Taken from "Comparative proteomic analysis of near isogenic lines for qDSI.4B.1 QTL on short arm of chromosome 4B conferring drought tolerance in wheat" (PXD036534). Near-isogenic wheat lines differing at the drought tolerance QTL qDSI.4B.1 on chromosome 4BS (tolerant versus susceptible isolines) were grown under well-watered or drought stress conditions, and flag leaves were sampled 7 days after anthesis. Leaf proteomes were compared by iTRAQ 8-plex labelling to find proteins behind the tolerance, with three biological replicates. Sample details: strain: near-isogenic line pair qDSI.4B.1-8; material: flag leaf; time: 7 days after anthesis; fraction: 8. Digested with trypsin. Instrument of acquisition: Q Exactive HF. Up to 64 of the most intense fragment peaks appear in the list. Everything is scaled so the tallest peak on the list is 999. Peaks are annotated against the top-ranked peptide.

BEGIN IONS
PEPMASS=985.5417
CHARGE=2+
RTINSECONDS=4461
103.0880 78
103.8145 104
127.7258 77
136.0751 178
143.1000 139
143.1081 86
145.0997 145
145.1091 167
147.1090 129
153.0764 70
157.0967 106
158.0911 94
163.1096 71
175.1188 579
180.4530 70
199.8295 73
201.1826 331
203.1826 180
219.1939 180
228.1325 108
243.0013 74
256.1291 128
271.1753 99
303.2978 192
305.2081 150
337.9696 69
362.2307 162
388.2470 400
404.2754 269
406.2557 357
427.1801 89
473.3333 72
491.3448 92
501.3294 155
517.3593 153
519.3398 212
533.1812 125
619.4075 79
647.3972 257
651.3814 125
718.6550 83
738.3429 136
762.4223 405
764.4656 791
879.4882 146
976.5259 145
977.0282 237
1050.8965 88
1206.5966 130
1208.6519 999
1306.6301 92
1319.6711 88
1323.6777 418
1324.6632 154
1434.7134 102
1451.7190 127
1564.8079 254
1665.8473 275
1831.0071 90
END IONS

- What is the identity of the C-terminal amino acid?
  R (arginine).

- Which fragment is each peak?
  136.0751 is immonium Y | 158.0911 is y1-NH3 | 175.1188 is y1 | 271.1753 is y2-NH3 | 305.2081 is intact tag | 406.2557 is b1 | 491.3448 is a2 | 501.3294 is b2-H2O | 519.3398 is b2 | 619.4075 is a3 | 647.3972 is b3 | 651.3814 is y5 | 762.4223 is b4 | 764.4656 is y6 | 879.4882 is y7 | 976.5259 is parent-H2O++ | 977.0282 is parent-NH3++ | 1206.5966 is b8 | 1208.6519 is y10 | 1306.6301 is y11-NH3 | 1319.6711 is b9 | 1323.6777 is y11 | 1434.7134 is y12-NH3 | 1451.7190 is y12 | 1564.8079 is y13 | 1665.8473 is b12-NH3

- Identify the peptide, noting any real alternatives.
  [iTRAQ8plex]-TIQN[Deamidated]SLEDISYLLR [very strong]

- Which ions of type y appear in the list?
  y1, y5, y6, y7, y10, y11, y12 and y13.